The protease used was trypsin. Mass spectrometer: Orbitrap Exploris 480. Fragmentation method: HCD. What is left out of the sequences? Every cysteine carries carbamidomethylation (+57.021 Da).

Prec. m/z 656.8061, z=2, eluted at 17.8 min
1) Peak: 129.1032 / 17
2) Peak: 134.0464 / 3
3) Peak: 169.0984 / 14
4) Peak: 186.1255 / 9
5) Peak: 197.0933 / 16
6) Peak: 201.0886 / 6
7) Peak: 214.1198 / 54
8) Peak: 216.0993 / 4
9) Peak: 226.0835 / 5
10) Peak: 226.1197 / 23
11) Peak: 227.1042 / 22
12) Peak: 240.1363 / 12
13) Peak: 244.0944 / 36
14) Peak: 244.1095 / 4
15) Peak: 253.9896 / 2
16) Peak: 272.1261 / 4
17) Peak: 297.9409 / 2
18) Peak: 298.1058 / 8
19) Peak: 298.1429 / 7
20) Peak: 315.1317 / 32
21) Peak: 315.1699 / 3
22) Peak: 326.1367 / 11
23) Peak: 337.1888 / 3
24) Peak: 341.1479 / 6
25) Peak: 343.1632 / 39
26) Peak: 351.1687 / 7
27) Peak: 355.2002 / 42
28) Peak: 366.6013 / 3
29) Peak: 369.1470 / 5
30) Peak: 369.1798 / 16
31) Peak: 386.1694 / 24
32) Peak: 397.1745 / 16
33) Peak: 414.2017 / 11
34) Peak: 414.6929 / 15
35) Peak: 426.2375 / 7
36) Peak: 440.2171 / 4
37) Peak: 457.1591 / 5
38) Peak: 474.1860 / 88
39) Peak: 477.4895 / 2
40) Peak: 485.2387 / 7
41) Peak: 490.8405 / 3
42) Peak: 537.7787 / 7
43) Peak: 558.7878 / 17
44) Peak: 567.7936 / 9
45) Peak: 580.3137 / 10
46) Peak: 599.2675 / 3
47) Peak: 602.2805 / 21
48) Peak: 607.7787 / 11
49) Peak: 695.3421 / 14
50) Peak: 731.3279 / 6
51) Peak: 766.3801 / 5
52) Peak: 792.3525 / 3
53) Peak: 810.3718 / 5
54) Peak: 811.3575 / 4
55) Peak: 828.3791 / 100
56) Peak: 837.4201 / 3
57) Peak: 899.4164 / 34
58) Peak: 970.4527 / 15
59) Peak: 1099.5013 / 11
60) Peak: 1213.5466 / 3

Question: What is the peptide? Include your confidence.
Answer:
1) VNEAAPEKPQDD, probability 0.99

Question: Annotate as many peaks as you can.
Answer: {"134.05": "y1", "169.10": "internal-AP", "186.13": "a2", "197.09": "b2-NH3", "201.09": "internal-EA", "214.12": "b2", "216.10": "internal-NE-CO", "226.08": "internal-NE-H2O", "226.12": "internal-PQ", "227.10": "internal-PE", "240.14": "internal-AAP", "244.09": "internal-NE", "272.13": "internal-EAA", "298.14": "internal-APE", "315.13": "internal-NEA", "315.17": "a3", "326.14": "b3-NH3", "337.19": "internal-PEK-H2O", "341.15": "internal-PQD", "343.16": "b3", "355.20": "internal-PEK", "369.18": "internal-EAAP", "386.17": "internal-NEAA", "397.17": "b4-NH3", "414.20": "b4", "414.69": "y7^2+", "426.24": "internal-APEK", "457.16": "y4-NH3", "474.19": "y4", "485.24": "b5", "580.31": "internal-PEKPQ", "602.28": "y5", "695.34": "internal-PEKPQD", "731.33": "y6", "810.37": "y7-H2O", "811.36": "y7-NH3", "828.38": "y7", "899.42": "y8", "970.45": "y9", "1099.50": "y10", "1213.55": "y11"}

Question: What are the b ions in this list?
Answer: b2, b3, b4 and b5.

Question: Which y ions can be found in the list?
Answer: y1, y4, y5, y6, y7, y8, y9, y10 and y11.

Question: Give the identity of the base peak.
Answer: The peak at m/z 828.3791 is the ion y7, which here means the last 7 residues (PEKPQDD), charge 1+.

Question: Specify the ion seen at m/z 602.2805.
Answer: Peak at m/z 602.2805, assigned y5: the last 5 residues (KPQDD), charge 1+.